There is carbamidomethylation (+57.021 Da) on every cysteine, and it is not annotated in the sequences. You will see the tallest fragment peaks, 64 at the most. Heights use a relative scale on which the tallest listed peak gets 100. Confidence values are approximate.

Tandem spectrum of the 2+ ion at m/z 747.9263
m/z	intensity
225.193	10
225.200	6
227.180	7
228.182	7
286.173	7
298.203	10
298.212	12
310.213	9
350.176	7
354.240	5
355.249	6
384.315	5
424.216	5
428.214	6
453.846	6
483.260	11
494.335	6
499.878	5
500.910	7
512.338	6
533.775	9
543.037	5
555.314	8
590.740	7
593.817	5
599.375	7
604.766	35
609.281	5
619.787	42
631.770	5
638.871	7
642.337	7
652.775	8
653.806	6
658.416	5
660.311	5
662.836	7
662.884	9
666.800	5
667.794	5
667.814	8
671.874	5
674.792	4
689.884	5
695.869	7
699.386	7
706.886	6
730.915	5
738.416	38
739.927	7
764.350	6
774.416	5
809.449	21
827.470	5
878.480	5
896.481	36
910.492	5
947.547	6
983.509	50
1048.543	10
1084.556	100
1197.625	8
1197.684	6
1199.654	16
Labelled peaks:
* 738.416 = y6+
* 809.449 = y7+ +A
* 896.481 = y8+ +S
* 983.509 = y9+ +S
* 1084.556 = y10+ +T
* 1197.625 = y11+ +L
* 298.212 = b3+ +ALL
* 512.338 = b5+ +LT
* 599.375 = b6+ +S
* 878.480 = y8-H2O+
* 483.260 = y9-H2O++
* 533.775 = y10-H2O++
* 494.335 = b5-H2O+
Proposed peptide: ALLLTSSATVYSIR
Reliability: 90%
PTMs: none
Backbone bonds with an ion: 6 of 13
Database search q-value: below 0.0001
Source protein: hyaluronoglucosaminidase (CEMIP, A0A3Q1NM28)
Taxon: Bos taurus
Neutral mass: 1493.838 Da
Residues whose order the peaks leave open: A1-L3, T9-R14

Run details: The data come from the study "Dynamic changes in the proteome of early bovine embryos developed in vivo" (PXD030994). The sample derives from Bos taurus. The study follows proteome changes across preimplantation development of bovine embryos produced in vivo in superovulated, inseminated donor cows. Pools of embryos at successive stages (8-12 cell, morula, compact morula, blastocyst in these runs) were compared by label-free spectral counting, with pairwise comparisons between consecutive stages. Experimental condition: strain: Holstein (donor dams); material: pooled embryos; setting: developed in vivo; time: 8-12 cell stage. The digesting enzyme was trypsin. MS/MS acquired on timsTOF Pro.